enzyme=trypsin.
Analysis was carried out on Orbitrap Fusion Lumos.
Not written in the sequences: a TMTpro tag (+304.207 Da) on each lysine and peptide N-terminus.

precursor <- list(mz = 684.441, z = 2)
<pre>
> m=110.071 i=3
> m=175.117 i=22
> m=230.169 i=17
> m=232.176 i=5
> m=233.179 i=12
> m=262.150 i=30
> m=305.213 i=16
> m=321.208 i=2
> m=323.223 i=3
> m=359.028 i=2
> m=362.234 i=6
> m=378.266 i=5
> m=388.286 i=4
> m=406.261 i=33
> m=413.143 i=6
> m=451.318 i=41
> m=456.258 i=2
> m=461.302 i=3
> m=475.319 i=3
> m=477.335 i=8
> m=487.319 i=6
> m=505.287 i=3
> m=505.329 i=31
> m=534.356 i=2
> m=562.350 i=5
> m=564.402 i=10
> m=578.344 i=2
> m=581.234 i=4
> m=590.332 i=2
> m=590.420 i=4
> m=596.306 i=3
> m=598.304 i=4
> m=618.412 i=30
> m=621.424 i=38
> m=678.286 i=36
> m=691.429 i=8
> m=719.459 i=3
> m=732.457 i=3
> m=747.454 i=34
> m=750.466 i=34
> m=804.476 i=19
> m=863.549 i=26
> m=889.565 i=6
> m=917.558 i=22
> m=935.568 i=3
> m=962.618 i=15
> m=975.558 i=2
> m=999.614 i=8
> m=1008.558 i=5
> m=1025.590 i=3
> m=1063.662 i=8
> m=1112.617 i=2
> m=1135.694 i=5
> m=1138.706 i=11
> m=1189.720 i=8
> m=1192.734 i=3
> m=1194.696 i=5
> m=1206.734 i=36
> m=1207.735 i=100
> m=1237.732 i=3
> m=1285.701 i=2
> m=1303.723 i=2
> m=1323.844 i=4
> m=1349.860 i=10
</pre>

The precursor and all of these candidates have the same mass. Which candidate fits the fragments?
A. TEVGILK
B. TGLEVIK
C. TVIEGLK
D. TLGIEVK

C

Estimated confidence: secure, 98%
Fragment ions:
- 305.21: tag ion
- 378.27: a1+
- 406.26: b1+
- 451.32: y1+
- 477.34: a2+
- 487.32: b2-H2O+
- 505.33: b2+
- 564.40: y2+
- 590.42: a3+
- 618.41: b3+
- 621.42: y3+
- 719.46: a4+
- 732.46: y4-H2O+
- 747.45: b4+
- 750.47: y4+
- 804.48: b5+
- 863.55: y5+
- 889.57: a6+
- 917.56: b6+
- 962.62: y6+